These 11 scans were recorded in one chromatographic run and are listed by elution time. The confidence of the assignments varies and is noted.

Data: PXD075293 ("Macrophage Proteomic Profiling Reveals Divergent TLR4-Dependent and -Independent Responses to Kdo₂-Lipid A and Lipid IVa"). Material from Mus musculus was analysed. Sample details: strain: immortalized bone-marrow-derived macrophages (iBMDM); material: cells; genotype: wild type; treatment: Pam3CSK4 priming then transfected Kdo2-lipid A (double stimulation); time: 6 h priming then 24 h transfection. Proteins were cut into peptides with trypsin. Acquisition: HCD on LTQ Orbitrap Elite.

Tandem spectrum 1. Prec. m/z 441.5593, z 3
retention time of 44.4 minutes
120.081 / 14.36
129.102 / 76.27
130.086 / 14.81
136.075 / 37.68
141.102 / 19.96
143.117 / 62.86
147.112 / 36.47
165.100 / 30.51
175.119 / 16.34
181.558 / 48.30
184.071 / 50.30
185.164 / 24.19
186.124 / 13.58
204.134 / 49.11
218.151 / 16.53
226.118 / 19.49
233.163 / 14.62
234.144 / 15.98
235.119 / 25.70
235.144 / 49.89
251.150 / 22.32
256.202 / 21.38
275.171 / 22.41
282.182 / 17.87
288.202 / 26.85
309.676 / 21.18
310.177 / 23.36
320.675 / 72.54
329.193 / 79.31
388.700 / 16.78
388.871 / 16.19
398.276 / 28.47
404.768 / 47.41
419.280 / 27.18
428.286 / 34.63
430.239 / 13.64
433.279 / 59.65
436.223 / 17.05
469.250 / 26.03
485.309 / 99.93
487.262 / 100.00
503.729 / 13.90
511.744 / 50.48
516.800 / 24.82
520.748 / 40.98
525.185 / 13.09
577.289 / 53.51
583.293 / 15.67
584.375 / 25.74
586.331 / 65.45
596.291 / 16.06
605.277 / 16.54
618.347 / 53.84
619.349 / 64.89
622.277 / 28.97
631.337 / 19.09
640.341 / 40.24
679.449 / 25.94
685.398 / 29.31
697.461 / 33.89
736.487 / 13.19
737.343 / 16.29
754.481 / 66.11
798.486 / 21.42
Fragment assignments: y(3)(2+) 165.100 | y(1) 175.119 | y(3) 329.193 | y(4) 430.239 | y(5)-H2O 469.250 | y(5) 487.262 | b(4) 525.185 | y(6) 586.331 | y(7) 685.398 | b(6) 737.343 | y(8) 798.486
Possible sequences: {"NC[Carbamidomethyl]P[Oxidation]HIVVGTPGR": 0.35, "NC[Carbamidomethyl]PH[Oxidation]IVVGTPGR": 0.30, "none of these": 0.35}
Positional isomers that this scan does not fully resolve.

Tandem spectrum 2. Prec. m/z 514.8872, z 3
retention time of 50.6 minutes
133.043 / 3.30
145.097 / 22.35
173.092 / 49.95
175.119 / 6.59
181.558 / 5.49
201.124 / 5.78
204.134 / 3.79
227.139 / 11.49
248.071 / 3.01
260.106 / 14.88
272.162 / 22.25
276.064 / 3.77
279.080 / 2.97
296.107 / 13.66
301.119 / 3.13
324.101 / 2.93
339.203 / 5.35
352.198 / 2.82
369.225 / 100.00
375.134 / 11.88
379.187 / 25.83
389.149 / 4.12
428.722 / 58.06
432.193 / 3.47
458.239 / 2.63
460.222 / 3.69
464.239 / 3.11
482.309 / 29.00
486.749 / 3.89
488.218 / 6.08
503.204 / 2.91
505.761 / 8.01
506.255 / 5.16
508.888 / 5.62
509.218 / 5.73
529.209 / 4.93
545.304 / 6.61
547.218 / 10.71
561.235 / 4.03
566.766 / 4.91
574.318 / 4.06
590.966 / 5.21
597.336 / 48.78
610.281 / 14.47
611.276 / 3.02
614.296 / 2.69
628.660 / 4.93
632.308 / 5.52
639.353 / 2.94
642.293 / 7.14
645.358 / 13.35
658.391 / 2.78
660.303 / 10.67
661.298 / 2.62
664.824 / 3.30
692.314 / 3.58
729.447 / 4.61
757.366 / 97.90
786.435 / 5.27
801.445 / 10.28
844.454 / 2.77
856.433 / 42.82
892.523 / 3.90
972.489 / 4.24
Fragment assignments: a(1) 133.043 | y(1) 204.134 | a(2) 296.107 | b(2) 324.101 | y(7)(2+) 458.239 | y(8)(2+) 486.749 | prec-H2O(3+) 508.888 | y(9)(2+) 566.766 | y(10)(2+) 610.281 | y(5) 639.353 | y(8) 972.489
Possible sequences: {"C[Carbamidomethyl]YSC[Carbamidomethyl]GEFGHIQK[Carbamidomethyl]": 0.25, "C[Carbamidomethyl]YSC[Carbamidomethyl]GEFGH[Carbamidomethyl]IQK": 0.10, "none of these": 0.65}
Positional isomers that this scan does not fully resolve.

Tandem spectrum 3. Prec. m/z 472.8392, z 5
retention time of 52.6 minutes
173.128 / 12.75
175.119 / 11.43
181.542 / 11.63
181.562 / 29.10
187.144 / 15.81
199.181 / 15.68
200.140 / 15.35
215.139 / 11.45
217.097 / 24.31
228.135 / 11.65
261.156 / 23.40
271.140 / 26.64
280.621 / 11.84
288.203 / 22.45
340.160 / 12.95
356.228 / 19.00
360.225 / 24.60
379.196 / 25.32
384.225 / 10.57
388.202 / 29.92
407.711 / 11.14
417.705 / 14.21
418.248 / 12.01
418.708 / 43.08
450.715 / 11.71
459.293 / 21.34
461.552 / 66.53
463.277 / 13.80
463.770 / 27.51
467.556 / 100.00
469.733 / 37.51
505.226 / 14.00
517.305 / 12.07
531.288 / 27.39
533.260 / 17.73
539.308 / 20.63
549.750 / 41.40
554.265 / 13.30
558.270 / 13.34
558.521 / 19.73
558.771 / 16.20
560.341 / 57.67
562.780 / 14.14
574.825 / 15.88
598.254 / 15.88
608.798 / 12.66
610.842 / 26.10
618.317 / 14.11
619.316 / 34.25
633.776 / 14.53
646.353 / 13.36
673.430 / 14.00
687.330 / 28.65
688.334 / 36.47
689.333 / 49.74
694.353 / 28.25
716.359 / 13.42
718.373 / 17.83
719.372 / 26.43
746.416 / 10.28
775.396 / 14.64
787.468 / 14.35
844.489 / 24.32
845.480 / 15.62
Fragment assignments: y(1) 175.119 | a(2) 187.144 | b(2) 215.139 | internal GIK[Carbamidomethyl] 356.228 | y(6)-H2O(2+) 379.196 | y(6)(2+) 388.202 | y(7)(2+) 469.733 | y(4) 517.305 | b(9)(2+) 539.308 | y(8)(2+) 549.750 | b(10)(2+) 574.825 | y(9)-NH3(2+) 598.254 | y(10)-NH3(2+) 633.776 | y(5) 646.353 | y(6) 775.396
Possible sequences: {"LTGIK[Carbamidomethyl]HELQANC[Carbamidomethyl]YEEVKDR": 0.25, "LTGIKH[Carbamidomethyl]ELQANC[Carbamidomethyl]YEEVKDR": 0.25, "LTGIKHE[Carbamidomethyl]LQANC[Carbamidomethyl]YEEVKDR": 0.15, "[Carbamidomethyl]-LTGIKHELQANC[Carbamidomethyl]YEEVKDR": 0.10, "none of these": 0.25}
Positional isomers that this scan does not fully resolve.

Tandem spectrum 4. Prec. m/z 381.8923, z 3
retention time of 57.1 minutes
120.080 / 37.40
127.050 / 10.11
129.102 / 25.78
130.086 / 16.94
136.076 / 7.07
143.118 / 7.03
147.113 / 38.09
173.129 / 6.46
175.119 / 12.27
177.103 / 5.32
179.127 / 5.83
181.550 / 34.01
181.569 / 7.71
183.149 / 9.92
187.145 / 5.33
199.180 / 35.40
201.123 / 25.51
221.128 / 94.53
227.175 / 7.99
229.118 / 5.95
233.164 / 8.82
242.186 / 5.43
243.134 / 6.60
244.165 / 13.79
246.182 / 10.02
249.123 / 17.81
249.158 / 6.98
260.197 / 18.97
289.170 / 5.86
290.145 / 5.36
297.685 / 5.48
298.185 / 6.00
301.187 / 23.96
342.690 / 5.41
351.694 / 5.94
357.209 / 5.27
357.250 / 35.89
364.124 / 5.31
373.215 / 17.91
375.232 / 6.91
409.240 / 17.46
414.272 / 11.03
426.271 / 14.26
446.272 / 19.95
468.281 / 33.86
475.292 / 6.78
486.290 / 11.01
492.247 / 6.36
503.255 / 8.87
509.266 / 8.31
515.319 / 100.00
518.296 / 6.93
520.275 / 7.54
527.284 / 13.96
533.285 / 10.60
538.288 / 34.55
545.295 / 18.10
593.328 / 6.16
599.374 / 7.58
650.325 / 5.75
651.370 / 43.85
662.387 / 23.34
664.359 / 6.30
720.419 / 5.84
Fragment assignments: y(1)-H2O 129.102 | y(1)-NH3 130.086 | y(1) 147.113 | y(3)(2+) 179.127 | y(2)-H2O 242.186 | y(2) 260.197 | b(3) 357.209 | y(3) 357.250 | y(4)-H2O 468.281 | y(4) 486.290 | b(5)-H2O 527.284 | b(5) 545.295 | y(5) 599.374
Possible sequences: {"KDISTLEPLK": 0.75, "KDLSTIEPLK": 0.25}
Leucine and isoleucine cannot be told apart here.

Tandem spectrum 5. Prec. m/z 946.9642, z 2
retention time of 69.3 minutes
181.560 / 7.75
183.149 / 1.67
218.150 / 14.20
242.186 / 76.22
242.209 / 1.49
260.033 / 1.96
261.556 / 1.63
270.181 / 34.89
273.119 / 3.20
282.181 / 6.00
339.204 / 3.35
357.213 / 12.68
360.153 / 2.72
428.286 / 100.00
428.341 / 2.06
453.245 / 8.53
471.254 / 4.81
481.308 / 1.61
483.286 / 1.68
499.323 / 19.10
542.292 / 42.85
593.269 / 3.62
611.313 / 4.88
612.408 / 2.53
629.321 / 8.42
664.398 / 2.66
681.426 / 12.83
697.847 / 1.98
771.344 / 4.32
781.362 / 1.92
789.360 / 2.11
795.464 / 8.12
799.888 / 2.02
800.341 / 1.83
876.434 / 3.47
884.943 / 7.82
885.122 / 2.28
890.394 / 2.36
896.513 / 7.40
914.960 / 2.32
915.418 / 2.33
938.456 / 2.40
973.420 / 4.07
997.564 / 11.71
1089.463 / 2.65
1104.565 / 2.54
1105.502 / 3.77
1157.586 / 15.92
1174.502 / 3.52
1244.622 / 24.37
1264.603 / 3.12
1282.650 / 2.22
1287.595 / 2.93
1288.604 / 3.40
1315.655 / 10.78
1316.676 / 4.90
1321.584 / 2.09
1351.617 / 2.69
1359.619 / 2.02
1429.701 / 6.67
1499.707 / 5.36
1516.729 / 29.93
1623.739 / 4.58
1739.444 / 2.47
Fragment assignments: y(2) 218.150 | a(2) 242.186 | b(2) 270.181 | internal SNA 273.119 | internal PLA 282.181 | b(3)-H2O 339.204 | b(3) 357.213 | internal SNAS 360.153 | y(4) 428.286 | b(4)-H2O 453.245 | b(4) 471.254 | b(5) 542.292 | b(6)-H2O 611.313 | b(6) 629.321 | b(7)-H2O 771.344 | b(7) 789.360 | b(8) 890.394 | prec-NH3(2+) 938.456 | y(10) 1104.565 | b(10) 1105.502 | y(11) 1264.603 | y(12) 1351.617 | y(15) 1623.739
Possible sequences: {"[Carbamidomethyl]-IVSNASC[Carbamidomethyl]TTNC[Carbamidomethyl]LSPLAK": 0.75, "none of these": 0.25}

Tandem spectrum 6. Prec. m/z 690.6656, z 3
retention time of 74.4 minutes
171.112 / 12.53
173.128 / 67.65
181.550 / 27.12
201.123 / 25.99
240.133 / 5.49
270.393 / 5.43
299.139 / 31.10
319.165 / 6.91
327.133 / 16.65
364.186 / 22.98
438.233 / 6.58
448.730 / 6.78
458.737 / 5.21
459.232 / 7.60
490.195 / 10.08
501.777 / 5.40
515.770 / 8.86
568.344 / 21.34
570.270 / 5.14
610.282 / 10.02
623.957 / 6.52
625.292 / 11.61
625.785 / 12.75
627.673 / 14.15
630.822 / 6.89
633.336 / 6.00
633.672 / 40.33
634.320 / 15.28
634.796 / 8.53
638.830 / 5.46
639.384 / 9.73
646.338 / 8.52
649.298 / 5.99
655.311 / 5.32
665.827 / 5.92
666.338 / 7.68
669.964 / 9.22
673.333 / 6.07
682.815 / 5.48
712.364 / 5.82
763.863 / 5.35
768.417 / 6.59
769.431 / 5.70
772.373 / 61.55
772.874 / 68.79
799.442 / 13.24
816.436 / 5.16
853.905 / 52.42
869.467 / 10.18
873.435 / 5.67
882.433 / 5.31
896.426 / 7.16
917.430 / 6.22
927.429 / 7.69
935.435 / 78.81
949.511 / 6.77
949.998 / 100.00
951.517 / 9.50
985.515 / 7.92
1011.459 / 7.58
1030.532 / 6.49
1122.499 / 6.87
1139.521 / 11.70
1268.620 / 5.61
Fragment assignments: a(2) 173.128 | b(2) 201.123 | b(3) 364.186 | y(3) 438.233 | y(7)(2+) 448.730 | internal YYY 490.195 | y(9)(2+) 570.270 | y(5) 610.282 | y(14)(3+) 623.957 | y(10)-H2O(2+) 625.292 | y(10)-NH3(2+) 625.785 | y(12)-NH3(2+) 763.863 | y(12)(2+) 772.373 | y(12)(2+) 13C 772.874 | y(13)(2+) 853.905 | y(14)(2+) 935.435 | y(9)-NH3 1122.499 | y(9) 1139.521
Possible sequences: {"SLYYYIQQDTK[Carbamidomethyl]GDYQK": 0.50, "SLYYYIQQDTKGD[Carbamidomethyl]YQK": 0.15, "SLYYYIQQD[Carbamidomethyl]TKGDYQK": 0.05, "none of these": 0.30}
Positional isomers that this scan does not fully resolve.

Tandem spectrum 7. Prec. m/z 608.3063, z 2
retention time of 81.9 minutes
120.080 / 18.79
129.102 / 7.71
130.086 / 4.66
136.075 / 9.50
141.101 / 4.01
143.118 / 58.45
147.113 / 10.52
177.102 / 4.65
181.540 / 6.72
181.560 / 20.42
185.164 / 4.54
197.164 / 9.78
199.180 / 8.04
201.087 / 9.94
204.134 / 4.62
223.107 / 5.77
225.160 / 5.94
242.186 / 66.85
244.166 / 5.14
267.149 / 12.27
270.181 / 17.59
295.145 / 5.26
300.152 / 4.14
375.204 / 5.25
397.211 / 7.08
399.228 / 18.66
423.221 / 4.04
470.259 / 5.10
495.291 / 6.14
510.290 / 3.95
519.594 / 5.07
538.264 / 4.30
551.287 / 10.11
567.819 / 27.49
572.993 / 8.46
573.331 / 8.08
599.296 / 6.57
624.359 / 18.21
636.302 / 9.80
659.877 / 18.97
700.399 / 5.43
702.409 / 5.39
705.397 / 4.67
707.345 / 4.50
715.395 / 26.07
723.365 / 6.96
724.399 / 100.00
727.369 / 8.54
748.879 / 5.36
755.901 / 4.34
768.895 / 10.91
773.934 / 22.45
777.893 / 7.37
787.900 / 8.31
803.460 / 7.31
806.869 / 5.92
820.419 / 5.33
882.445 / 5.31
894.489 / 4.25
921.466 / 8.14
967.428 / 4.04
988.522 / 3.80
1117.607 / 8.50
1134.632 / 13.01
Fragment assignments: imm F 120.080 | y(1)-H2O 129.102 | y(1)-NH3 130.086 | imm Y 136.075 | y(1) 147.113 | y(2) 244.166 | a(2) 267.149 | b(2) 295.145 | prec-H2O(2+) 599.296 | y(6) 705.397 | y(7) 820.419 | y(8) 921.466
Possible sequences: {"FFTDYGQIPK": 0.80, "none of these": 0.20}

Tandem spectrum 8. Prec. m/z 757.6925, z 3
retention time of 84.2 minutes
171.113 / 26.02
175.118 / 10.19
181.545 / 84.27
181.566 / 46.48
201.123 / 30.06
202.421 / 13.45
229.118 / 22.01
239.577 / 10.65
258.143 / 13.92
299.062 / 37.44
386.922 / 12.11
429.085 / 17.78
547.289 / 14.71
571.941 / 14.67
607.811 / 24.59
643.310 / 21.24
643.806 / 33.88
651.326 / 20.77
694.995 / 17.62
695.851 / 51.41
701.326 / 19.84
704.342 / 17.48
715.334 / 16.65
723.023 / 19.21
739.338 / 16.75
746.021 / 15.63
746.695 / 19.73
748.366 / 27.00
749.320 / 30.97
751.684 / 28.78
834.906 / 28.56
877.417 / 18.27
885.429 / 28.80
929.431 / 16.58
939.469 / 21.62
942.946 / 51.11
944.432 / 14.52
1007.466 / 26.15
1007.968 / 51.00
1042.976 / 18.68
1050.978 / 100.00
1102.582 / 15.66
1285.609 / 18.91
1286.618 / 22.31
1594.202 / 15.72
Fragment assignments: b(2) 171.113 | y(1) 175.118 | b(3) 258.143 | y(5) 547.289 | prec-H2O(3+) 751.684 | y(14)(2+) 834.906 | y(15)(2+) 885.429 | y(16)(2+) 942.946 | y(17)(2+) 1007.466 | y(17)(2+) 13C 1007.968 | y(18)(2+) 1050.978
Possible sequences: {"GLSEDTTEETLK[Carbamidomethyl]ESFEGSVR": 0.15, "GLSEDTTEETLKE[Carbamidomethyl]SFEGSVR": 0.10, "GLSEDTTE[Carbamidomethyl]ETLKESFEGSVR": 0.05, "GLSEDTTEE[Carbamidomethyl]TLKESFEGSVR": 0.05, "none of these": 0.65}
Positional isomers that this scan does not fully resolve.

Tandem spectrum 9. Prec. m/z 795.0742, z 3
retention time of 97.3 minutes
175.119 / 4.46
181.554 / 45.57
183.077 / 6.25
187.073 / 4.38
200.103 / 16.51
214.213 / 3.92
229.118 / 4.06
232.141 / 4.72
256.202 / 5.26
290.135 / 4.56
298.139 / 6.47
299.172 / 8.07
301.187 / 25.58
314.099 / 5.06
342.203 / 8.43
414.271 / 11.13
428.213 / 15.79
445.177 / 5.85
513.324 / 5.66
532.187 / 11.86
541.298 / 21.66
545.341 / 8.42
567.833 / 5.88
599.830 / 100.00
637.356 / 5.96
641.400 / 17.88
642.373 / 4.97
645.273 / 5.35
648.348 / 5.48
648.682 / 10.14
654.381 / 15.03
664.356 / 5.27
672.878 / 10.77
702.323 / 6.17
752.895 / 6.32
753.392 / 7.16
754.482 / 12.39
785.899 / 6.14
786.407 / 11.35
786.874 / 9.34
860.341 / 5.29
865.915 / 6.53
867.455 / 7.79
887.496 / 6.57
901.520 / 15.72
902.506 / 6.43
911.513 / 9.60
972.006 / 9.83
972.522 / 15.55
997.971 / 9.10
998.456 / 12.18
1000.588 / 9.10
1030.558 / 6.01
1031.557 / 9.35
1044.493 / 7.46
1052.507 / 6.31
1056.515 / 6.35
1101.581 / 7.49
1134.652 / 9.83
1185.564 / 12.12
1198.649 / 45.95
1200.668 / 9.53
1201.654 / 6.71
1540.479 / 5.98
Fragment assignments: b(2)-NH3 183.077 | internal GE 187.073 | b(2) 200.103 | internal VE 229.118 | internal EPA 298.139 | b(3) 299.172 | y(3) 301.187 | internal VEI 342.203 | y(4) 414.271 | b(4) 428.213 | internal PAEM[Oxidation] 445.177 | b(5) 541.298 | y(11)-CH4SO(2+) 567.833 | y(11)(2+) 599.830 | b(6)-NH3 637.356 | y(6) 641.400 | b(6) 654.381 | y(12)(2+) 664.356 | y(7) 754.482 | y(8) 901.520 | y(9) 1030.558 | b(10) 1056.515 | y(11)-CH4SO 1134.652 | b(11) 1185.564 | y(11) 1198.649
Possible sequences: {"AQVEIITDGEEPAEM[Oxidation]IQVLGPK": 0.99}
Precursor error: +0.8 ppm | Bond coverage: 13 of 21 | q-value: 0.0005 | Order not fixed by the main ion series: A1-Q2, T7-E10, P12-A13, Q17-V18, G20-K22

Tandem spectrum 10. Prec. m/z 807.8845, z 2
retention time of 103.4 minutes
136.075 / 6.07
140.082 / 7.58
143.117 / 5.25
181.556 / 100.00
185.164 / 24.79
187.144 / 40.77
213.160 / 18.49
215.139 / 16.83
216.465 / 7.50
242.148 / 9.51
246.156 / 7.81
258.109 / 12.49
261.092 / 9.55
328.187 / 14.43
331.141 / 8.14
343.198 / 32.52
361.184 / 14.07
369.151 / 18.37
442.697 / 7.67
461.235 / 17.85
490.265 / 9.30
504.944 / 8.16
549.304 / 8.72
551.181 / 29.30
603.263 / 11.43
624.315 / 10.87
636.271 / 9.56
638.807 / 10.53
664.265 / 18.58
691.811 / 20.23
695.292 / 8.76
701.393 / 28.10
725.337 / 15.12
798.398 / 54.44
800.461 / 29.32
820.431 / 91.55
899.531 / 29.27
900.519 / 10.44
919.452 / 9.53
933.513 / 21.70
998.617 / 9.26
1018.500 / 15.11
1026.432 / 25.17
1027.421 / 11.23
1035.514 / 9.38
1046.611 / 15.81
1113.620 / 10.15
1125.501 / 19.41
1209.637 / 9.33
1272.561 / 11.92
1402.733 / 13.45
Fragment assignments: a(2) 187.144 | b(2) 215.139 | b(3) 343.198 | b(4) 490.265 | y(5) 549.304 | y(11)-H2O(2+) 691.811 | y(8) 1026.432 | y(9) 1125.501 | y(10) 1272.561
Possible sequences: {"TIQFVDW[Oxidation]C[Carbamidomethyl]PTGFK": 0.30, "TIQFVDWC[Carbamidomethyl]P[Oxidation]TGFK": 0.05, "none of these": 0.65}
Positional isomers that this scan does not fully resolve.

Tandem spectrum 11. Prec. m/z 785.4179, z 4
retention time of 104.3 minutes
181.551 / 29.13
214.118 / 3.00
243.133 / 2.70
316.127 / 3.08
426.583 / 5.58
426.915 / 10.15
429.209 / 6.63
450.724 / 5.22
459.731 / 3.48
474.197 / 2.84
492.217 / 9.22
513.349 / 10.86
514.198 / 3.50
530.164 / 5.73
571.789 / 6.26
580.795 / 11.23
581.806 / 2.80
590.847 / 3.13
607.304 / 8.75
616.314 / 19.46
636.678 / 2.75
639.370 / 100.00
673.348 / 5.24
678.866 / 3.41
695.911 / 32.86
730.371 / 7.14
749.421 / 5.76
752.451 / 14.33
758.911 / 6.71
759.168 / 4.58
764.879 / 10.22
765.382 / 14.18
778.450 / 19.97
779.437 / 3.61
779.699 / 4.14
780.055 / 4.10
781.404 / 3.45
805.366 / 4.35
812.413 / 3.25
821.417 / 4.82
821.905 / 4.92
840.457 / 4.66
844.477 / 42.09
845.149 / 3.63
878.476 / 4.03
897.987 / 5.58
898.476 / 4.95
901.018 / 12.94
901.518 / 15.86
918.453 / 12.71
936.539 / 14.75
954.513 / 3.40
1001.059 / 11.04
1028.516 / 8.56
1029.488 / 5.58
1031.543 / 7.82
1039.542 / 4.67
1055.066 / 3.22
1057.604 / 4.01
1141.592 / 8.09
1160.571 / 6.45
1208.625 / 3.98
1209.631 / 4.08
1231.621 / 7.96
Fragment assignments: no assignments
Possible sequences: no peptide assigned